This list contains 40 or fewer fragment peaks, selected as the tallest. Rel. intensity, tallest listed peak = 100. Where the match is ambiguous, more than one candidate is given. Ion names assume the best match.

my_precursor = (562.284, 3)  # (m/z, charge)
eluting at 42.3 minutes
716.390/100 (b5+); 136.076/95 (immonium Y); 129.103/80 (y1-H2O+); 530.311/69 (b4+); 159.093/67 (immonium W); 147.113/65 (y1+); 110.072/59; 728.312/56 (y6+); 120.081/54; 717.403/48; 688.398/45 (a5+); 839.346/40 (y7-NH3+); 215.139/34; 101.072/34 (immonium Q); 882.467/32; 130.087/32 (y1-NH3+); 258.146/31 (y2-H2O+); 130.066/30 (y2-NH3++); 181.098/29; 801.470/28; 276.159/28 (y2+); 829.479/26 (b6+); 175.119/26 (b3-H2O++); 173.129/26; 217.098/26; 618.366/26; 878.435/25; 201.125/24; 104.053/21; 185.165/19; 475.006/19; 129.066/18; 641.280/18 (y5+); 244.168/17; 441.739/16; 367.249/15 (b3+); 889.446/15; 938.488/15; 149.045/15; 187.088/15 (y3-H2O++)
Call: RPIYWIQSSYDEK (99%)
Formula: C78H113N19O23
Backbone bonds with an ion: 8 of 12
Species: Saccharomyces cerevisiae
Cleavage: one end was not made by the enzyme

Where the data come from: The material is from Saccharomyces cerevisiae. Experimental condition: material: mitochondria; genotype: wild type; method: Orbitrap Exploris 480, DDA positive mode. The digest was prepared with trypsin. Precursors were fragmented using HCD.